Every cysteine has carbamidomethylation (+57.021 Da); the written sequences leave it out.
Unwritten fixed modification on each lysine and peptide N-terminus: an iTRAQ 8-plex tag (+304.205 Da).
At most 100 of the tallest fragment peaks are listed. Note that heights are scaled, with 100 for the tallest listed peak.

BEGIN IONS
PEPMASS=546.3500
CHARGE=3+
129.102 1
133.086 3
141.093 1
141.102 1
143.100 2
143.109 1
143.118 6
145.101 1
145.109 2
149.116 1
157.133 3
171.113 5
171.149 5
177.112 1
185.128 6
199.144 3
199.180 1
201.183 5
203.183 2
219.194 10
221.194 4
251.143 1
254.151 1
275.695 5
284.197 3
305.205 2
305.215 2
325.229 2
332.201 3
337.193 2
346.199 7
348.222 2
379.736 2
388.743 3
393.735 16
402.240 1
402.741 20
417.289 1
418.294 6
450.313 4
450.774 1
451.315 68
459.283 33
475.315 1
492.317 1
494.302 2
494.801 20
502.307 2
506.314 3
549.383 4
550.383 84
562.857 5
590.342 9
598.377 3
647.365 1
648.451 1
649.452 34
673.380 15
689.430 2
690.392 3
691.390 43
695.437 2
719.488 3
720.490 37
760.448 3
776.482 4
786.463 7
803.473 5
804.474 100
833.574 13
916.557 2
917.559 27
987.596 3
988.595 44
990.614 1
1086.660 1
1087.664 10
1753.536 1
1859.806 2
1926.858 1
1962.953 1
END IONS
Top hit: IGDTIIAVVK [very strong]
PTMs: only the fixed ones; Error: -6.3 ppm; Explained intensity: 72%; Bond coverage: 9 of 9; Observed mass: 1636.028 Da; Order not fixed by the main ion series: none
What each peak is: b5 at 804.474 | y2 at 550.383 | y1 at 451.315 | b7 at 988.595 | b4 at 691.390 | y4 at 720.490 | y3 at 649.452 | b6 at 917.559 | b4-H2O at 673.380 | y5 at 833.574 | b8 at 1087.664 | b3 at 590.342 | b5-H2O at 786.463 | internal-IA at 185.128 | internal-AV-CO at 143.118 | b1 at 418.294 | internal-AV at 171.113 | y2^2+ at 275.695 | internal-VV-CO at 171.149 | a5 at 776.482 | internal-IA-CO at 157.133 | internal-IAV at 284.197 | internal-VV at 199.144 | intact tag at 305.215 | y3^2+ at 325.229 | b2 at 475.315 | y5^2+ at 417.289

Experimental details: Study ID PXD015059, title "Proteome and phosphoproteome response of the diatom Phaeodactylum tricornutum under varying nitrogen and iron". Taxonomy: Phaeodactylum tricornutum. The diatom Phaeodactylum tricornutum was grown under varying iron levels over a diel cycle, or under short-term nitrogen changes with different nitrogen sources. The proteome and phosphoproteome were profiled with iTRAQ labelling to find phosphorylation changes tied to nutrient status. The sample: material: cells; fraction: fraction 1. The mass spectrometer used for acquisition was LTQ Orbitrap Velos.